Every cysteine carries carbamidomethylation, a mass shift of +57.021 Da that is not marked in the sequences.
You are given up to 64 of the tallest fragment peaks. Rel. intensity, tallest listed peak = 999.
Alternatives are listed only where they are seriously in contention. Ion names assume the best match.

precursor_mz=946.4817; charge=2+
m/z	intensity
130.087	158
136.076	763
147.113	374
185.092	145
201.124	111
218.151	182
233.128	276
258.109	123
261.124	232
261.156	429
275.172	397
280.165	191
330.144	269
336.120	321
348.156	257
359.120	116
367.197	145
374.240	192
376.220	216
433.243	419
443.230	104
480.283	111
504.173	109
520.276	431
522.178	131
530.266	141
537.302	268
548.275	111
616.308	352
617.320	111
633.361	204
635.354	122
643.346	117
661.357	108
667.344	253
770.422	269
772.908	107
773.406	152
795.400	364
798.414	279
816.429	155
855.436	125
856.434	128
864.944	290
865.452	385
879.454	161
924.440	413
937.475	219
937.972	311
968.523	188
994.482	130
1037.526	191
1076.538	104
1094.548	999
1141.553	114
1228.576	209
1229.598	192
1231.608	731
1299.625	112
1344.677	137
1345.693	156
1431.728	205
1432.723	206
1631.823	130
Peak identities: none made
Likeliest peptide: none found
Precursor neutral mass: 1890.949 Da

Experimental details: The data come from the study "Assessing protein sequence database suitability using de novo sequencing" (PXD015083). The sample: organism: Leucoraja erinacea (little skate); material: ampullae of Lorenzini hydrogel; extract: tryptic digest, MCX solid phase extraction. Proteolysis: trypsin. The spectra were recorded with HCD fragmentation.